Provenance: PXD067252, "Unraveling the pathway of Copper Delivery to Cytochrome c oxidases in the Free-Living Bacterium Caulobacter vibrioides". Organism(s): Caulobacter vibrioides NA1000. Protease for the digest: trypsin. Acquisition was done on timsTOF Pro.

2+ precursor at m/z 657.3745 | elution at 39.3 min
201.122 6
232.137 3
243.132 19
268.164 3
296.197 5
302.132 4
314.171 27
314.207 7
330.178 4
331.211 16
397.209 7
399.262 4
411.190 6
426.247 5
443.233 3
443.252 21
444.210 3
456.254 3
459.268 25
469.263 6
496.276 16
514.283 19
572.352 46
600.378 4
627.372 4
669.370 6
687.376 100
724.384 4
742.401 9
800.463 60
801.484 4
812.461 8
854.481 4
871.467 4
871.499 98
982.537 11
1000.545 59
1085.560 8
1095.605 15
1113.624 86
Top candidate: TVLEAIDLQVGR, 99%
Modifications: none; Chemical formula: C57H100N16O19; Calculated monoisotopic mass: 1312.7351 Da; Mass error: -0.5 ppm; Matched intensity: 90%; Bonds covered: 9 of 11; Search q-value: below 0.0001; Organism: Caulobacter vibrioides; Observed mass: 1312.734 Da; Order not shown by the fragments: T1-V2, G11-R12
Annotated peaks:
ion	m/z
b2	201.122
y2	232.137
internal-LE	243.132
b3-H2O	296.197
internal-LEA	314.171
b3	314.207
y3	331.211
b4	443.252
y4	459.268
b5-H2O	496.276
b5	514.283
y5	572.352
b6	627.372
y6-H2O	669.370
y6	687.376
b7-H2O	724.384
b7	742.401
y7	800.463
y8-NH3	854.481
y8	871.499
y9-H2O	982.537
y9	1000.545
y10-H2O	1095.605
y10	1113.624